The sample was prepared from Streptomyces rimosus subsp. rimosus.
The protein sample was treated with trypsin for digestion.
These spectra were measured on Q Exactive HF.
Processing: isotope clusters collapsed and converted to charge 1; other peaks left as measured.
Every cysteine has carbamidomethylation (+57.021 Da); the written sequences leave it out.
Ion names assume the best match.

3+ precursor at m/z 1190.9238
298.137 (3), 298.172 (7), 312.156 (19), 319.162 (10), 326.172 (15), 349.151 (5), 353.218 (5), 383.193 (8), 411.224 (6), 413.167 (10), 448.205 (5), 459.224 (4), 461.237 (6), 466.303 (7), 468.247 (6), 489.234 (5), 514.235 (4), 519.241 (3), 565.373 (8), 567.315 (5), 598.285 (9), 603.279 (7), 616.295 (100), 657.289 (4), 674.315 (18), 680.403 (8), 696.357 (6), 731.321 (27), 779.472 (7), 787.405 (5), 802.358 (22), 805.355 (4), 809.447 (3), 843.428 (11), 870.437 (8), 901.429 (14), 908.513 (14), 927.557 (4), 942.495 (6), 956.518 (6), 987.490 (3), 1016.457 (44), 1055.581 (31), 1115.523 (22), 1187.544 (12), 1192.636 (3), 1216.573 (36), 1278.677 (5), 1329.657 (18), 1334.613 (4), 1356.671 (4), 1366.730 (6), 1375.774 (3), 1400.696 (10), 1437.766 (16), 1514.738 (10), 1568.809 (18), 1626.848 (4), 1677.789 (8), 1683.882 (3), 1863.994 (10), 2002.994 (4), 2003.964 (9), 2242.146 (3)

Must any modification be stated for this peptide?
Negative.

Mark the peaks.
m/z 319.162: y3 +DGK
m/z 448.205: y4 +E
m/z 519.241: y5 +A
m/z 616.295: y6 +P
m/z 731.321: y7 +D
m/z 802.358: y8 +A
m/z 901.429: y9 +V
m/z 1016.457: y10 +D
m/z 1115.523: y11 +V
m/z 1216.573: y12 +T
m/z 1329.657: y13 +L
m/z 1400.696: y14 +A
m/z 1514.738: y15 +N
m/z 1677.789: y16 +Y
m/z 466.303: b5
m/z 565.373: b6 +V
m/z 680.403: b7 +D
m/z 779.472: b8 +V
m/z 908.513: b9 +E
m/z 1055.581: b10 +F
m/z 1366.730: b13 +PVD
m/z 1437.766: b14 +A
m/z 1568.809: b15 +M
m/z 598.285: y6-H2O
m/z 312.156: PVD internal
m/z 326.172: PDI internal
m/z 349.151: YNA internal
m/z 353.218: GPVV internal
m/z 383.193: PVDA internal
m/z 411.224: PVVD internal
m/z 413.167: DPAE internal
m/z 459.224: FPVD internal
m/z 489.234: PDIY internal
m/z 514.235: PVDAM internal
m/z 603.279: PDIYN internal
m/z 674.315: PDIYNA internal

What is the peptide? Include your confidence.
VIGPVVDVEFPVDAMPDIYNALTVDVADPAEDGK (prob. 99%)

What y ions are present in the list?
y3, y4, y5, y6, y7, y8, y9, y10, y11, y12, y13, y14, y15 and y16.

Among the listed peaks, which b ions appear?
b5, b6, b7, b8, b9, b10, b13, b14 and b15.

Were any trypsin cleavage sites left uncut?
Zero missed sites.

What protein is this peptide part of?
ATP synthase subunit beta (atpD, A0ABY3YZ45), residues 17 to 50.